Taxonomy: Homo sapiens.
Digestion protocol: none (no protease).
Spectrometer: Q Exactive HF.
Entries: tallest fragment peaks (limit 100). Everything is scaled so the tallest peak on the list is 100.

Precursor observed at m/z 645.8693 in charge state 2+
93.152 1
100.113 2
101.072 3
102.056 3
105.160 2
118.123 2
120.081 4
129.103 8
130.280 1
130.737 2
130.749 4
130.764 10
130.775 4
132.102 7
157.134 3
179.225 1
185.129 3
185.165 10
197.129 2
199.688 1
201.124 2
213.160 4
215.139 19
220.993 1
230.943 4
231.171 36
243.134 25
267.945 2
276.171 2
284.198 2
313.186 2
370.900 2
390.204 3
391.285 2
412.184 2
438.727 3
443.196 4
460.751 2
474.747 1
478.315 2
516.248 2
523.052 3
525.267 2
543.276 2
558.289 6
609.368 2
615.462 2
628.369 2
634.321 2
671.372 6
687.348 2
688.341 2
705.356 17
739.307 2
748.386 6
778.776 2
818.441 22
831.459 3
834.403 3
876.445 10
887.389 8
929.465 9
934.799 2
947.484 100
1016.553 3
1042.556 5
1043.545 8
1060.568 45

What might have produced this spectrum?
1. IEFKETQALVL	confident

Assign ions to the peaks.
101.072 imm(Q); 102.056 imm(E); 120.081 imm(F); 132.102 y1; 157.134 internal AL-28; 185.129 internal AL; 213.160 y2-18; 215.139 a2; 231.171 y2; 243.134 b2; 276.171 internal FK; 284.198 internal ALV; 313.186 internal QAL; 390.204 b3; 438.727 b7(2+); 748.386 b6; 876.445 b7; 929.465 b8-18; 947.484 b8; 1042.556 b9-18; 1043.545 b9-17; 1060.568 b9

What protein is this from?
Eukaryotic initiation factor 4A-II (EIF4A2, Q14240), residues 97 to 107.

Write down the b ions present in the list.
b2, b3, b6, b7, b8 and b9.

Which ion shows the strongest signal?
m/z 947.484: b8, the first 8 residues (IEFKETQA), charge 1+.